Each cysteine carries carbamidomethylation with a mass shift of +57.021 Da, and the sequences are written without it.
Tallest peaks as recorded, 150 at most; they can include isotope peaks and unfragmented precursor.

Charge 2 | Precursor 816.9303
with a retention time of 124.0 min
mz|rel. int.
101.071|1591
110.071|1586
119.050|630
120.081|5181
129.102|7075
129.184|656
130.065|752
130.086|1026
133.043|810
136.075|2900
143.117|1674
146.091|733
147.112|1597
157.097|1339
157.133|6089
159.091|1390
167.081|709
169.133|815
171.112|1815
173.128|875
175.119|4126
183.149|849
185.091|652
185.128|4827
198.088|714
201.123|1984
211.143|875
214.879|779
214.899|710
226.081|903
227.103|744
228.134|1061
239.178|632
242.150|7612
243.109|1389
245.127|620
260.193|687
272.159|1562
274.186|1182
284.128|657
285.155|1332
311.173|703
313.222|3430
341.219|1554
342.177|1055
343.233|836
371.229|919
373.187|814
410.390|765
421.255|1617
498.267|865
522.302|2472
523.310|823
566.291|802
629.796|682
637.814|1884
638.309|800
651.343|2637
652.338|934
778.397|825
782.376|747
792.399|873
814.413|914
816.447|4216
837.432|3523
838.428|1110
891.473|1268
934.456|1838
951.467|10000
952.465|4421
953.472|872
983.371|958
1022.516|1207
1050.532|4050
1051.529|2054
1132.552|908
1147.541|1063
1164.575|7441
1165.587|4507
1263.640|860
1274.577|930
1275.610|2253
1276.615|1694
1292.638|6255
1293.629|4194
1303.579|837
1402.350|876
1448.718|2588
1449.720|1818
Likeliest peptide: AIGVQNVNWETFVR (99%)
Elemental formula: C74H113N21O21 | Theoretical neutral mass: 1631.8420 Da | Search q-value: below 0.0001 | From protein: Uncharacterized protein (DPMN_045743, A0A9D4D4P2) | Location: 52-65 | Precursor neutral mass: 1631.846 Da | Stretches of unproven order: A1-I2
Annotation:
mz,ion
175.12,y1
274.19,y2
421.26,y3
522.30,y4
651.34,y5
837.43,y6
951.47,y7
1050.53,y8
1164.58,y9
1292.64,y10
1448.72,y12
185.13,b2
242.15,b3
341.22,b4
1147.54,y9-NH3
1275.61,y10-NH3
637.81,y10-H2O^2
566.29,b6-NH3
157.13,a2
313.22,a4
129.10,GV-CO internal
143.12,IG-CO internal
157.10,GV internal
171.11,IG internal
228.13,VQ internal
243.11,QN internal
285.16,GVQ internal
342.18,VQN internal
101.07,immonium Q
120.08,immonium F
159.09,immonium W
523.31,y4 M+1
838.43,y6 M+1
952.47,y7 M+1
953.47,y7 M+2
1051.53,y8 M+1
1165.59,y9 M+1
1276.62,y10-NH3 M+1
1449.72,y12 M+1

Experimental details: The origin of the sample is Dreissena rostriformis bugensis. The sample: material: digestive gland. Digest: trypsin. The instrument was Q Exactive HF-X.